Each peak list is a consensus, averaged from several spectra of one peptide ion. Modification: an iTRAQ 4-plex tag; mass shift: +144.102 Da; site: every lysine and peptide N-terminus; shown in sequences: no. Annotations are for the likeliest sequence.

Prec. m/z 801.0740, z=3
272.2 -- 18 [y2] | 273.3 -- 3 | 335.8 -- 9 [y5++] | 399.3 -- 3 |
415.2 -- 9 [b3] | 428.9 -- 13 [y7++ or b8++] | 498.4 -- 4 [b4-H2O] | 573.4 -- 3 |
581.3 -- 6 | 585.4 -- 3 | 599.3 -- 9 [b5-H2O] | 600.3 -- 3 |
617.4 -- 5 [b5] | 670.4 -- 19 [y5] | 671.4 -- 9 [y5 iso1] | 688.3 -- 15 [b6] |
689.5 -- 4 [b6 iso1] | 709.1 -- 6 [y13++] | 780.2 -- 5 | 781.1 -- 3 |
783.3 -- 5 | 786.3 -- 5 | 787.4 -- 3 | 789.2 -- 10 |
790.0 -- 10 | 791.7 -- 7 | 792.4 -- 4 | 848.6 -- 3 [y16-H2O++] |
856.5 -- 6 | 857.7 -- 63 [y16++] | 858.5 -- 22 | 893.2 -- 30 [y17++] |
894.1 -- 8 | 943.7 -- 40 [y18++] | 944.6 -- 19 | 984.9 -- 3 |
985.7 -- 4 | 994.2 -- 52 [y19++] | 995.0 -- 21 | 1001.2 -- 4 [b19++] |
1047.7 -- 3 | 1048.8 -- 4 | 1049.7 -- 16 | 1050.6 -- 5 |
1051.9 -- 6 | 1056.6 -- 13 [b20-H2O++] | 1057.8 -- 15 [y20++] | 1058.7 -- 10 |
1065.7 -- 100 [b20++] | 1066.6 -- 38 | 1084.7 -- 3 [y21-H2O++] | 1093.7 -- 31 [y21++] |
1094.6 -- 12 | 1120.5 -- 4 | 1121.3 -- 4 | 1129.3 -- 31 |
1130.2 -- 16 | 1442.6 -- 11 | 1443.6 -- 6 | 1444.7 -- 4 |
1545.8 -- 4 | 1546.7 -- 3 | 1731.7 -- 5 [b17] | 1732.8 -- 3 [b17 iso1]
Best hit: AAQTTAPAESTASVDADRLEPR, 0.99
Formula: C96[13C]3H165N30[15N]O38
Calculated monoisotopic mass: 2400.2003 Da
Share of listed intensity explained: 59%
Bonds covered: 10 of 21
Taxon: Arabidopsis thaliana

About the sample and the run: Biological source: Arabidopsis thaliana. How were the ions fragmented? By CID. Fragment tolerance: 0.5 m/z.